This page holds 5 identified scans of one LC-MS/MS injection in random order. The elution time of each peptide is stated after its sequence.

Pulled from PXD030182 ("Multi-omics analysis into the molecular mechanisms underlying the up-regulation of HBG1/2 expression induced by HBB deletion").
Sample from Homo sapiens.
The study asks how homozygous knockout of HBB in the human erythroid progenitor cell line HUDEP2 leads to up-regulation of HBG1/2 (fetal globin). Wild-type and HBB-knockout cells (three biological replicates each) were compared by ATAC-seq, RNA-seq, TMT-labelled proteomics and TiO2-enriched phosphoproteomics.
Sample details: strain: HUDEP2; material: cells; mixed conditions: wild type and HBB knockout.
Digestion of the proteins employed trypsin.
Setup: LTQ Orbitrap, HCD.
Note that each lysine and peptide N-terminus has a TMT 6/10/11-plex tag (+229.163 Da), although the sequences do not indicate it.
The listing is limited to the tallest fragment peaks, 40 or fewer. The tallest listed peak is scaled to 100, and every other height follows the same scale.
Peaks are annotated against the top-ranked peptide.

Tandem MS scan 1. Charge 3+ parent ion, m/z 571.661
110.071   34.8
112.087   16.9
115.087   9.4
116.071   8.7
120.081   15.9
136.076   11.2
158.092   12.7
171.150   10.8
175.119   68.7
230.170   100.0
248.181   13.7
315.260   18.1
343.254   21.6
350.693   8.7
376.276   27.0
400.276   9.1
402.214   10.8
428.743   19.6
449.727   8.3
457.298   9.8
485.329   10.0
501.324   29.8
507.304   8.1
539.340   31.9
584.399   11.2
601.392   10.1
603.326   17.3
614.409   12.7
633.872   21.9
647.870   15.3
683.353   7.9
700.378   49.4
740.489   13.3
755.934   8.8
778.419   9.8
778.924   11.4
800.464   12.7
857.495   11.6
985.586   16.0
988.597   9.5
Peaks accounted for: 175.119 y1; 603.326 y5; 700.378 y6; 350.693 y6 2+; 428.743 y7 2+; 343.254 b1; 400.276 b2; 501.324 b3; 614.409 b4; 857.495 b6; 507.304 b7 2+; 647.870 b10 2+; 158.092 y1-NH3; 402.214 y3-NH3; 683.353 y6-NH3; 315.260 a1; 112.087 R-NH3 immonium; 120.081 F immonium; 230.170 whole tag
Sequences that fit:
1. IGTLQDRPPSPFR (99%)
Recorded at 71.3 min

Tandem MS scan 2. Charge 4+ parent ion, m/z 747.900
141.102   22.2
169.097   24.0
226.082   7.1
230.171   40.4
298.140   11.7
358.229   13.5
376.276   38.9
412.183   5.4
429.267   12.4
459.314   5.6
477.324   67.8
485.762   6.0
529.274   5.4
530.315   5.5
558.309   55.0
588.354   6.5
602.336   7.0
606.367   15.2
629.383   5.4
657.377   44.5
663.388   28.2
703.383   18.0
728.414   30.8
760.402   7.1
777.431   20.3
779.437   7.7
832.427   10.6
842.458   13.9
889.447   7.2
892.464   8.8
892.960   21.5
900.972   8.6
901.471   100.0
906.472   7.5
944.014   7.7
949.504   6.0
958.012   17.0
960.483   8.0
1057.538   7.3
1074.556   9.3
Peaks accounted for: 376.276 y1; 477.324 y2; 606.367 y3; 663.388 y4; 777.431 y5; 906.472 y6; 1074.556 y8; 358.229 b1; 429.267 b2; 558.309 b3; 657.377 b4; 728.414 b5; 842.458 b6; 779.437 b10 2+; 901.471 b12 2+; 958.012 b13 2+; 459.314 y2-H2O; 588.354 y3-H2O; 760.402 y5-NH3; 889.447 y6-NH3; 960.483 y7-NH3; 1057.538 y8-NH3; 529.274 y8-NH3 2+; 892.464 b12-H2O 2+; 892.960 b12-NH3 2+; 949.504 b13-NH3 2+; 530.315 a3; 629.383 a4; 141.102 internal PA-CO; 169.097 internal PA; 298.140 internal PAE; 412.183 internal PAEN; 602.336 internal KED; 703.383 internal TKED; 230.171 whole tag
Sequences that fit:
1. QAEVANQETKEDLPAENGETK (99%)
Recorded at 57.6 min

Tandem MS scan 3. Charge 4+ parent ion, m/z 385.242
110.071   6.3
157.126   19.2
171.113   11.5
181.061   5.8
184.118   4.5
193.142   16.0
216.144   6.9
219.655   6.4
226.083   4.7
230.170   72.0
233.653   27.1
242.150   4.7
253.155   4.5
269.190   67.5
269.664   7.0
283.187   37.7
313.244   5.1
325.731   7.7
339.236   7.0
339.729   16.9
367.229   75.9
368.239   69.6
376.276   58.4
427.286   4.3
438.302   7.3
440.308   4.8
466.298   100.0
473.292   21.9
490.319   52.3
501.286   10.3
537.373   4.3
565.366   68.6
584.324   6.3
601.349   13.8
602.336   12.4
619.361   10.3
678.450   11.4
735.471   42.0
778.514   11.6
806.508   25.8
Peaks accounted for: 376.276 y1; 490.319 y2; 619.361 y3; 367.229 b1; 184.118 b1 2+; 466.298 b2; 233.653 b2 2+; 565.366 b3; 283.187 b3 2+; 678.450 b4; 339.729 b4 2+; 735.471 b5; 368.239 b5 2+; 806.508 b6; 473.292 y2-NH3; 601.349 y3-H2O; 602.336 y3-NH3; 339.236 a1; 438.302 a2; 537.373 a3; 778.514 a6; 171.113 internal LG; 242.150 internal LGA; 110.071 H immonium; 230.170 whole tag
Sequences that fit:
1. HVVLGAIENK (99%)
Recorded at 65.7 min

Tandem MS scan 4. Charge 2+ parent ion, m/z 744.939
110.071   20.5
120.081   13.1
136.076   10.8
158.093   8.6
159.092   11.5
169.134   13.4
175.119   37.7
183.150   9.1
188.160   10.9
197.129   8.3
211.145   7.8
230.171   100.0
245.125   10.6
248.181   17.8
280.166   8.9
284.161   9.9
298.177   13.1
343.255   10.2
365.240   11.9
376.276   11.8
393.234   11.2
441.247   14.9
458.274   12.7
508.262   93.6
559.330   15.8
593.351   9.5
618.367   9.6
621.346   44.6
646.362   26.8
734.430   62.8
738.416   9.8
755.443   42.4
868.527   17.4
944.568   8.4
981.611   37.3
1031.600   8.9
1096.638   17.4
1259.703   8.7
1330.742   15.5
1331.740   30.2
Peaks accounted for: 175.119 y1; 458.274 y4; 755.443 y7; 868.527 y8; 981.611 y9; 1096.638 y10; 393.234 b1; 508.262 b2; 621.346 b3; 734.430 b4; 944.568 b6; 1031.600 b7; 158.093 y1-NH3; 245.125 y2-NH3; 441.247 y4-NH3; 738.416 y7-NH3; 365.240 a1; 593.351 a3; 169.134 internal PV-CO; 183.150 internal LP-CO; 197.129 internal PV; 211.145 internal LP; 280.166 internal PLS-H2O; 284.161 internal SPV; 298.177 internal PLS; 136.076 Y immonium; 230.171 whole tag
Sequences that fit:
1. YDILPLSPVSR (99%)
Recorded at 99.1 min

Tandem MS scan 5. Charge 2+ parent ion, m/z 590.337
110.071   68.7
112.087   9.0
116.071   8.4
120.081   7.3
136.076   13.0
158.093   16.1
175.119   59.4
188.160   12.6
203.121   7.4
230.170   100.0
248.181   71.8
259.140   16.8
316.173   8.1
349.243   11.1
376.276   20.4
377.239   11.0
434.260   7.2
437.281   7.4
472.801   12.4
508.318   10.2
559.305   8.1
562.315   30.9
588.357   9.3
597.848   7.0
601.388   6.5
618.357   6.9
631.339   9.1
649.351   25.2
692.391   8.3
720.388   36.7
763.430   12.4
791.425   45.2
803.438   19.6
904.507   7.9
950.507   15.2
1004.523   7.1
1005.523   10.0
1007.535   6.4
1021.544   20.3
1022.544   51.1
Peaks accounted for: 175.119 y1; 618.357 y6; 803.438 y8; 377.239 b1; 434.260 b2; 562.315 b3; 649.351 b4; 720.388 b5; 791.425 b6; 904.507 b7; 158.093 y1-NH3; 259.140 y2-NH3; 631.339 b4-H2O; 349.243 a1; 692.391 a5; 763.430 a6; 112.087 R-NH3 immonium; 120.081 F immonium; 230.170 whole tag
Sequences that fit:
1. FGQSAALTR (99%)
Recorded at 53.5 min